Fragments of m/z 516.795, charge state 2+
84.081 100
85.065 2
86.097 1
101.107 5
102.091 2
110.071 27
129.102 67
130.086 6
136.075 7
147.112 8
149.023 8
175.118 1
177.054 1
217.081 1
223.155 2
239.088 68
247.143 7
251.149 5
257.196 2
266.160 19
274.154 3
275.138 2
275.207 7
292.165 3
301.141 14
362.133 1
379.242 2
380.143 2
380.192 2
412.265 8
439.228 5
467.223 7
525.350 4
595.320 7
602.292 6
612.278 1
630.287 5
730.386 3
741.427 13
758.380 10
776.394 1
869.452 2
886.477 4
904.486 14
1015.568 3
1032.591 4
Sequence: KYSELHKK
Chance of being right: 99%
Other contenders: none
PTMs: none
Elemental formula: C47H77N13O13
Calculated monoisotopic mass: 1031.5764 Da
Explained intensity: 66%
Bonds covered: 6 of 7
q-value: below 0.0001
Order not fixed by the main ion series: S3-E4
Annotated peaks:
84.081 100 K-17 immonium
85.065 2 ?
86.097 1 L/I immonium
101.107 5 a1
102.091 2 ?
110.071 27 H immonium
129.102 67 y1-18
130.086 6 y1-17
136.075 7 Y immonium
147.112 8 y1
149.023 8 ?
175.118 1 ?
177.054 1 ?
217.081 1 ?
223.155 2 ?
239.088 68 ?
247.143 7 ?
251.149 5 ?
257.196 2 y2-18
266.160 19 ?
274.154 3 b2-18
275.138 2 b2-17
275.207 7 y2
292.165 3 b2
301.141 14 ?
362.133 1 internal YSE-18
379.242 2 internal LHK
380.143 2 internal YSE
380.192 2 internal ELH
412.265 8 y3
439.228 5 ?
467.223 7 internal SELH
525.350 4 y4
595.320 7 ?
602.292 6 ?
612.278 1 ?
630.287 5 ?
730.386 3 a6
741.427 13 y6
758.380 10 b6
776.394 1 ?
869.452 2 b7-17
886.477 4 b7
904.486 14 y7
1015.568 3 ?
1032.591 4 ?

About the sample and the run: The analysed material came from Schistosoma mansoni. Recorded for this sample: material: male head; time: adult, 45 days after mouse infection; sex: male. Peptides were produced with trypsin as the protease.